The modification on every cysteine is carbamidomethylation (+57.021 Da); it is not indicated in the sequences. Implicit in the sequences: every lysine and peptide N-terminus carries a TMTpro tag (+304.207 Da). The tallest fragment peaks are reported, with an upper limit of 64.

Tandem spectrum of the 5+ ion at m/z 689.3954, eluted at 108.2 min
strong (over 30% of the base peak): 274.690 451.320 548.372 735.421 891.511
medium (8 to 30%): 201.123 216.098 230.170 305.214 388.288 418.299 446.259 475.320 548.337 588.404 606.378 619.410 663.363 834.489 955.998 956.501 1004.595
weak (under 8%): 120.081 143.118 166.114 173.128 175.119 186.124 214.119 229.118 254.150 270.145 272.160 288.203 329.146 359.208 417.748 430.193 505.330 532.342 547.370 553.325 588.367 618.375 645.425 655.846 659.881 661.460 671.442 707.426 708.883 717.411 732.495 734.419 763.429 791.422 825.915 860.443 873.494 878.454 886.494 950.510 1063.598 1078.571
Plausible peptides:
1) ISTEVGITNVDLSTVDKDQSIAPK (0.90)
Precursor error: +0.5 ppm; Share of listed intensity explained: 70%; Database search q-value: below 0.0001; Organism: Homo sapiens; Observed mass: 3441.941 Da
Annotated peaks: internal LS-28 (173.128), internal NV-28 (186.124), internal LS (201.123), internal NV (214.119), internal TN (216.098), internal EV (229.118), internal GIT-18 (254.150), internal GIT (272.160), y2^2+ (274.690), intact tag (305.214), internal NVD (329.146), b1 (418.299), internal TNVD (430.193), y1 (451.320), b2 (505.330), internal DK (548.337), y2 (548.372), b3-18 (588.367), b3 (606.378), y3 (619.410), internal DKD (663.363), a4 (707.426), b4-18 (717.411), y4 (732.495), b4 (735.421), internal KDQS (763.429), internal DKDQ (791.422), b5 (834.489), b6-18 (873.494), b6 (891.511), b7 (1004.595)

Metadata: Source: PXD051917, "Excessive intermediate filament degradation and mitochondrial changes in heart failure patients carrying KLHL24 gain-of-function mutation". The sample was sourced from Homo sapiens. Protein digestion was performed with trypsin. Peptides were fragmented with HCD and the spectra were recorded on Orbitrap Exploris 480.